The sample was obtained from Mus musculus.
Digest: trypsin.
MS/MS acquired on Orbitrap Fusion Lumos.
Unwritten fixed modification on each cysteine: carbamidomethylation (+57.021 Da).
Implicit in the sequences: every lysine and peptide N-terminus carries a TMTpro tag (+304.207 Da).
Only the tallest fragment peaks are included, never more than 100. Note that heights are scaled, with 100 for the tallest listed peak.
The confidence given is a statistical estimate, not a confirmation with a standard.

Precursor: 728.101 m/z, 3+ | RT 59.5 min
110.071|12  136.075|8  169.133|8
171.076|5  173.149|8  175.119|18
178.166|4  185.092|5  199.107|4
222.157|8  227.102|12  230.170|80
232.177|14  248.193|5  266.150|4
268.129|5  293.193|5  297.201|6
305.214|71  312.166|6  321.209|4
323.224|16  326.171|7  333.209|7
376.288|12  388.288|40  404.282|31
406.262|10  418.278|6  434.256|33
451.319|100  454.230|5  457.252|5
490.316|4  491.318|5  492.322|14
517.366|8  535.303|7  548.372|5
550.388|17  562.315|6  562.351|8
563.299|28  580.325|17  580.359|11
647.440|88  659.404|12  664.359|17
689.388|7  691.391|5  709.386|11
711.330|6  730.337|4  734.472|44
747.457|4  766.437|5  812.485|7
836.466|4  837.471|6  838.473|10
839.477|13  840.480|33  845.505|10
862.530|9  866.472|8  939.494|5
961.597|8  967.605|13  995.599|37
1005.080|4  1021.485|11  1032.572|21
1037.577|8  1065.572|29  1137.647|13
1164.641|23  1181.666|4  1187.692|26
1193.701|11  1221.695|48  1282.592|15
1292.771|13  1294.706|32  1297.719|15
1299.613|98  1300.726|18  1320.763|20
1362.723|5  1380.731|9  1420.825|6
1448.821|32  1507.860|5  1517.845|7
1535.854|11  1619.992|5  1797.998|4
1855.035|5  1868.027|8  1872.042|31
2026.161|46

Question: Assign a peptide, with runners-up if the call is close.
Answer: {"EEKPEVQSPVK": 0.99}

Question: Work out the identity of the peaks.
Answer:
tag ion	305.214
int PEV	326.171
a1	406.262
b1	434.256
y1	451.319
int PEVQ	454.230
a2	535.303
y2	550.388
b2	563.299
y3	647.440
int EKP	659.404
y4	734.472
y5-NH3	845.505
y5	862.530
y6	961.597
a3	967.605
b3	995.599
y8	1187.692
a5	1193.701
b5	1221.695
a6	1292.771
b6	1320.763
a7	1420.825
b7	1448.821
a8	1507.860
b8-H2O	1517.845
b8	1535.854
y9	1619.992

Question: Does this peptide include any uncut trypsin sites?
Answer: Missed cleavages: none.

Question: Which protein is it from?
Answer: (E3-independent) E2 ubiquitin-conjugating enzyme UBE2O (Ube2o, Q6ZPJ3), residues 886 to 896.

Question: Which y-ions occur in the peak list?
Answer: y1, y2, y3, y4, y5, y6, y8 and y9.